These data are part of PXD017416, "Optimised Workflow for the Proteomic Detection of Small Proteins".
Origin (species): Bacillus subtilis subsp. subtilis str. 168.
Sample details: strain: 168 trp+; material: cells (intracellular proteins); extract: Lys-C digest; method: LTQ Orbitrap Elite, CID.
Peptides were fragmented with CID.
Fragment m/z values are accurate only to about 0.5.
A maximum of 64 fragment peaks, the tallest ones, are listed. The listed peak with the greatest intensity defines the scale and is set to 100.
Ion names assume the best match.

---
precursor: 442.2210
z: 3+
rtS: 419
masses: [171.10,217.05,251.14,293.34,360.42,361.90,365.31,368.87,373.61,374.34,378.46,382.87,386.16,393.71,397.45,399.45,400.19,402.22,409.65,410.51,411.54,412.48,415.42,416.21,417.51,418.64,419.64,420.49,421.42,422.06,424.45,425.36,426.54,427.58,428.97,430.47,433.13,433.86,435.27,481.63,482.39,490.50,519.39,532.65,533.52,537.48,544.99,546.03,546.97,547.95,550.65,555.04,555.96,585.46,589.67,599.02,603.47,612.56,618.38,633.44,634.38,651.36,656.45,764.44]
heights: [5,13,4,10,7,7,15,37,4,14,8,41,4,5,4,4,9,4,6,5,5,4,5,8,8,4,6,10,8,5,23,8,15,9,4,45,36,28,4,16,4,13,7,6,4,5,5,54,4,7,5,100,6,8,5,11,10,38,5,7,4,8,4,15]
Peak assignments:
- y5+, 585.46
- y7++, 426.54
- y8++, 490.50
- y9++, 555.04
- y10++, 612.56
- b2+, 217.05
- y9-H2O++, 546.03
- y5++ or b5-H2O++, 293.34
- y10-H2O++ or b5+, 603.47
ID: TDEQEHPGVK[+57.0215]K
Match confidence: 35%
Runners-up: TDEQEH[+57.0215]PGVKK (20%)